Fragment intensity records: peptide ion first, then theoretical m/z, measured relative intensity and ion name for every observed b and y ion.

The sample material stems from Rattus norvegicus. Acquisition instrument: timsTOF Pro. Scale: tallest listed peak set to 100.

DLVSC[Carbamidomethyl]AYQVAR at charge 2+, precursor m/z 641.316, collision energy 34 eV
328.187 31 b3
415.219 100 b4
473.283 88 y4
636.346 30 y5
707.383 45 y6
809.350 47 b7
867.414 37 y7
954.446 64 y8
1053.515 59 y9

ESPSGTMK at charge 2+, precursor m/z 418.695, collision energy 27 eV
379.201 31 y3
436.222 23 y4
523.254 100 y5
620.307 98 y6
707.339 12 y7

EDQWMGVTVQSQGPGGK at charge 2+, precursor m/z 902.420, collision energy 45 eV
358.208 27 y4
373.135 64 b3
415.230 59 y5
559.215 52 b4
630.321 33 y7
690.255 32 b5
747.277 45 b6
758.379 59 y8
846.345 7 b7
857.448 36 y9
958.495 100 y10
1046.461 47 b9
1057.564 30 y11
1114.585 28 y12
1245.626 46 y13
1261.552 22 b11
1431.705 26 y14

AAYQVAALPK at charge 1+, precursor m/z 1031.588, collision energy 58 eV
306.145 19 b3
428.287 72 y4
434.203 83 b4
499.324 55 y5
533.272 75 b5
598.392 50 y6
604.309 100 b6
675.346 58 b7
788.430 56 b8
885.483 50 b9

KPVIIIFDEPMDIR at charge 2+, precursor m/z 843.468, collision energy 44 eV
288.203 100 y2
438.307 57 b4
551.392 64 b5
631.323 50 y5
664.476 32 b6
811.544 40 b7
1022.461 50 y8
1135.545 22 y9
1248.629 29 y10
1557.834 49 y13

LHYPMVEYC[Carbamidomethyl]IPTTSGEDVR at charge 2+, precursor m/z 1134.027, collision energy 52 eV
251.150 7 b2
414.214 100 b3
662.310 38 y6
741.375 26 b6
870.418 17 b7
961.458 49 y9

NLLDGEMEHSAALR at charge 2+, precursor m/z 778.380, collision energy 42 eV
228.134 92 b2
288.203 63 y2
341.218 49 b3
456.245 57 b4
517.309 59 y5
642.309 100 b6
654.368 68 y6
773.350 68 b7
783.411 77 y7
914.451 11 y8
1100.515 72 y10
1215.542 58 y11
1328.626 65 y12

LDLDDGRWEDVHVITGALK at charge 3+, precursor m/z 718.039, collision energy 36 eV
331.234 93 y3
342.202 71 b3
419.761 53 y8^2
469.295 100 y9^2
489.303 38 y5
602.387 41 y6
608.267 74 b10^2
684.370 43 y12^2
701.456 72 y7
726.331 62 b12^2
775.865 73 b13^2
785.379 45 b7
832.407 66 b14^2
838.515 38 y8
937.583 26 y9
946.961 69 b17^2
962.500 54 y17^2
1003.503 58 b18^2
1020.013 46 y18^2
1052.610 38 y10
1215.528 92 b10
1314.596 9 b11

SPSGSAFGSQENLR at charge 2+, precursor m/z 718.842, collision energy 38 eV
487.215 56 b6
659.347 7 y5
746.379 35 y6
803.401 100 y7
950.469 24 y8
1021.506 15 y9
1108.538 16 y10
1165.560 18 y11
1252.592 69 y12

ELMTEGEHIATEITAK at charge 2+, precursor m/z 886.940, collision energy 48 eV
243.134 94 b2
475.222 75 b4
604.265 40 b5
662.372 100 y6
733.409 100 y7
846.493 37 y8
927.388 24 b8
983.552 48 y9
1040.472 48 b9
1169.616 66 y11
1212.557 61 b11
1298.659 40 y12
1341.599 23 b12
1399.706 24 y13